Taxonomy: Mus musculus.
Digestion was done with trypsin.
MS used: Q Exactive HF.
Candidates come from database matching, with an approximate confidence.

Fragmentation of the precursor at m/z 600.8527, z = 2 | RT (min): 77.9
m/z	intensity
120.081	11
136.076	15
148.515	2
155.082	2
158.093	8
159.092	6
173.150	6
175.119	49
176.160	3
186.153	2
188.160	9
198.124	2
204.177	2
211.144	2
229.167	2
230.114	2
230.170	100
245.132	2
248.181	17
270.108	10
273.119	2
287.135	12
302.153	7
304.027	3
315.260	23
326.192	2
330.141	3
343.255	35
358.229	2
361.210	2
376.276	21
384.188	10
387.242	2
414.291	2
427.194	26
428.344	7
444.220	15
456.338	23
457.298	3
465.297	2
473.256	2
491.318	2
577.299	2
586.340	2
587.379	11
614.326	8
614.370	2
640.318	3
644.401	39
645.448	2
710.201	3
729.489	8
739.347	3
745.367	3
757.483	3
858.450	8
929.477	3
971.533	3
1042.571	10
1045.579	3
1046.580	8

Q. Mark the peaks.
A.
175.119 y1
444.220 y4
614.326 y6
745.367 y7
858.450 y8
343.255 b1
456.338 b2
587.379 b3
644.401 b4
757.483 b5
158.093 y1-NH3
273.119 y2-NH3
330.141 y3-NH3
427.194 y4-NH3
315.260 a1
428.344 a2
729.489 a5
155.082 internal PG
211.144 internal IP
245.132 internal LM
270.108 internal PGD
302.153 internal LMG
230.170 cleaved tag

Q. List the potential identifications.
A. (tmt)-LLMGIPGDR
Match probability: 99%